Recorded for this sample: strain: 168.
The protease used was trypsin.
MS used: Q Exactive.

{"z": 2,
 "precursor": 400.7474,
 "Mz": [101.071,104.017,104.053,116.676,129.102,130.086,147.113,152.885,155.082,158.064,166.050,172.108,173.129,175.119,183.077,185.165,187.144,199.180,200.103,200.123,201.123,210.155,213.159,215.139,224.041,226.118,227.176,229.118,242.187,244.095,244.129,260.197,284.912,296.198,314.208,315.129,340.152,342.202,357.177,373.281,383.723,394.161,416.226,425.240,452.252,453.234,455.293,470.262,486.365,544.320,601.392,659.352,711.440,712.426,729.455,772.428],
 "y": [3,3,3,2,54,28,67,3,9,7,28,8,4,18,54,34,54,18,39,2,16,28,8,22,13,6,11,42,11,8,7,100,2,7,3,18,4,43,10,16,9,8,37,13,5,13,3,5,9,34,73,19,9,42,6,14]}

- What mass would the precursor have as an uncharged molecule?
  First m/z − 1.00728, then × 2: 799.480 Da.

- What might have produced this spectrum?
  AQDLILK
Assignment confidence: 0.99
Could also be: -

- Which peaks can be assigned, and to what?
  101.071 imm(Q) | 129.102 y1-H2O | 130.086 y1-NH3 | 147.113 y1 | 172.108 a2 | 183.077 b2-NH3 | 199.180 int(LI-CO) | 200.103 b2 | 201.123 int(DL-CO) | 227.176 int(LI) | 229.118 int(DL) | 242.187 y2-H2O | 244.095 int(QD) | 260.197 y2 | 315.129 b3 | 342.202 int(DLI) | 357.177 int(QDL) | 373.281 y3 | 470.262 int(QDLI) | 486.365 y4 | 601.392 y5 | 711.440 y6-H2O | 712.426 y6-NH3 | 729.455 y6